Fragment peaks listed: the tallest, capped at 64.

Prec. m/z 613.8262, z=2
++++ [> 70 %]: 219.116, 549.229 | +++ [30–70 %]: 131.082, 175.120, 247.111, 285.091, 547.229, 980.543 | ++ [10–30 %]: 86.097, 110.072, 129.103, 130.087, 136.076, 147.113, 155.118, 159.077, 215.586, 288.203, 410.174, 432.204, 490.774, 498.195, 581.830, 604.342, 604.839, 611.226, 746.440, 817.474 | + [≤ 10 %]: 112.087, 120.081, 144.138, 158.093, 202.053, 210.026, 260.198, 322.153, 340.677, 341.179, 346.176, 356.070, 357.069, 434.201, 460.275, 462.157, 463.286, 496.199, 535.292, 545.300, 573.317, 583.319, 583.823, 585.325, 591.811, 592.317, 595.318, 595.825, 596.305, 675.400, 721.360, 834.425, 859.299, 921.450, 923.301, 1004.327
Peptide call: M[Oxidation]VYAASKEAIK (0.99)
Chemical formula: C54H91N13O17S
Calculated monoisotopic mass: 1225.6377 Da
Precursor error: +0.2 ppm
Matched intensity: 37%
Bonds covered: 7 of 10
Organism: Ectocarpus siliculosus
Precursor neutral mass: 1225.638 Da
Interpreted peaks:
147.11	y1
260.20	y2
460.28	y4
675.40	y6
746.44	y7
817.47	y8
980.54	y9
490.77	y9 2+
247.11	b2
410.17	b3
129.10	y1-H2O
130.09	y1-NH3
346.18	b3-CH4SO
219.12	a2
581.83	parent-CH4SO 2+
86.10	immonium L/I
136.08	immonium Y

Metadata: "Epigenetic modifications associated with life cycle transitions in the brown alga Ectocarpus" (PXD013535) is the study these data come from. Sample from Ectocarpus siliculosus. Conditions of this sample: strain: Ec32; material: histones from isolated nuclei; extract: acid-extracted histones, SDS-PAGE gel band, protease digest. The digesting enzyme was trypsin. Acquisition details: instrument Q Exactive HF-X, fragmentation HCD.